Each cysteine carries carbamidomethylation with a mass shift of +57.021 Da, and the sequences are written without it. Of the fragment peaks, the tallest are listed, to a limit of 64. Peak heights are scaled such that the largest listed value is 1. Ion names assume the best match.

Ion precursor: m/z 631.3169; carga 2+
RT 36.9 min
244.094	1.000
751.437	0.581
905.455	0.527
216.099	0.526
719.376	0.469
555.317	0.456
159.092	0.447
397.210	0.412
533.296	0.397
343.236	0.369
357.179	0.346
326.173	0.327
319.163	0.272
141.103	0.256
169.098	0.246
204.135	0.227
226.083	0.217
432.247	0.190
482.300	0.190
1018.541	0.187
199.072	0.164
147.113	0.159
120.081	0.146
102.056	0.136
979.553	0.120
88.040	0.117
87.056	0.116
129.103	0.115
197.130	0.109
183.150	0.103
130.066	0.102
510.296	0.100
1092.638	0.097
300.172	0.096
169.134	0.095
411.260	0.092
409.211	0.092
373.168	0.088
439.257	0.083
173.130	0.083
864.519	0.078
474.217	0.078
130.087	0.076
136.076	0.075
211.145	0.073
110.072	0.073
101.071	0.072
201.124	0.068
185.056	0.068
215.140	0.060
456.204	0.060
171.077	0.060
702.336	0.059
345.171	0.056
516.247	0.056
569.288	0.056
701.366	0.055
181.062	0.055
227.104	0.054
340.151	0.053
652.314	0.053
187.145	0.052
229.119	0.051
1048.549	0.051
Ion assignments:
- y(1)+, 147.11
- y(2)+, 204.14
- y(3)+, 319.16
- y(4)+, 432.25
- y(5)+, 533.30
- y(6)+, 719.38
- y(7)+, 905.46
- y(8)+, 1018.54
- b(2)+, 244.09
- b(3)+, 357.18
- y(1)-H2O+, 129.10
- y(1)-NH3+, 130.09
- y(6)-H2O+, 701.37
- b(2)-H2O+, 226.08
- b(3)-NH3+, 340.15
- a(1)+, 87.06
- a(2)+, 216.10
- TI-CO internal, 187.15
- TI-H2O internal, 197.13
- ID-CO internal, 201.12
- TI internal, 215.14
- ID internal, 229.12
- IW internal, 300.17
- WW-CO internal, 345.17
- WW internal, 373.17
- WWT-H2O internal, 456.20
- WWT internal, 474.22
- WTID internal, 516.25
- imm D, 88.04
- imm E, 102.06
- imm W, 159.09
Top hit: NEIWWTIDGK
Confidence: 0.99
Other contenders: -
Modifications: none; Calculated monoisotopic mass: 1260.6139 Da; Precursor mass error: +4.2 ppm; Species: Equus caballus; Observed mass: 1260.619 Da
Likely interfering peptide: APLDIPVPDPVK, charge 2, m/z 630.87; its peaks: b(2)+ 169.10, y(3)+ 343.24, b(4)+ 397.21, b(5)+ 510.30, y(5)+ 555.32, y(7)+ 751.44, y(8)+ 864.52, y(9)+ 979.55, y(10)+ 1092.64

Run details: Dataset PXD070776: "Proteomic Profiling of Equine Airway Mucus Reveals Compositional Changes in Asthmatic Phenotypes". Species: Equus caballus. The sample: material: airway mucus from bronchoalveolar lavage fluid; extract: Alcian Blue precipitated mucus pellet, FASP tryptic digest. Digestion of the proteins employed trypsin. The fragmentation method was HCD, and the measurements were made on Q Exactive HF.